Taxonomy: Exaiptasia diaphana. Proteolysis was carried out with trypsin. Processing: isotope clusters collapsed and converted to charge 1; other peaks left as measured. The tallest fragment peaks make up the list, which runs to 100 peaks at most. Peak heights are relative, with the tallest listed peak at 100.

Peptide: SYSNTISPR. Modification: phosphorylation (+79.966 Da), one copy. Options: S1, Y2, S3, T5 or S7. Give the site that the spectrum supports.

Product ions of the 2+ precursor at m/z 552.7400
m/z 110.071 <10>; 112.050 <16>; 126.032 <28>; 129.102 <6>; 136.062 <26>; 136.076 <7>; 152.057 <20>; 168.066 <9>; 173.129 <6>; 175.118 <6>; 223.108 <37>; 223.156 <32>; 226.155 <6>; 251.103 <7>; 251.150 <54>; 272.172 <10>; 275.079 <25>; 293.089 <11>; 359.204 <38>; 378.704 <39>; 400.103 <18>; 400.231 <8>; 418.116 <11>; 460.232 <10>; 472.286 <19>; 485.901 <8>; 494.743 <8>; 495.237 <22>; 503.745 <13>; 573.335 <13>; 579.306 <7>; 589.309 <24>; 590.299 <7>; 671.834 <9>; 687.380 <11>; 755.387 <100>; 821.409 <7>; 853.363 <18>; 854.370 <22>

Placement on S3 fits b2 at 251.103 and y7 at 854.370; placement on Y2 does not. b2 at 251.103 and y7 at 854.370: consistent with S3, not with S1. The ions y5 at 573.335 and y6 at 687.380 fit S3 and not T5. Modification site S3, peptide SYS[+79.9663]NTISPR.

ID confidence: high, 99%
Fragment matches: [(175.118, "y1 +R"), (272.172, "y2 +P"), (359.204, "y3 +S"), (472.286, "y4 +I"), (573.335, "y5 +T"), (687.380, "y6 +N"), (854.370, "y7 +S[+79.9663]"), (251.103, "b2 +SY"), (378.704, "y7-H3PO4++"), (460.232, "y8-H3PO4++"), (223.108, "a2"), (503.745, "prec-H3PO4++"), (136.076, "immonium Y")]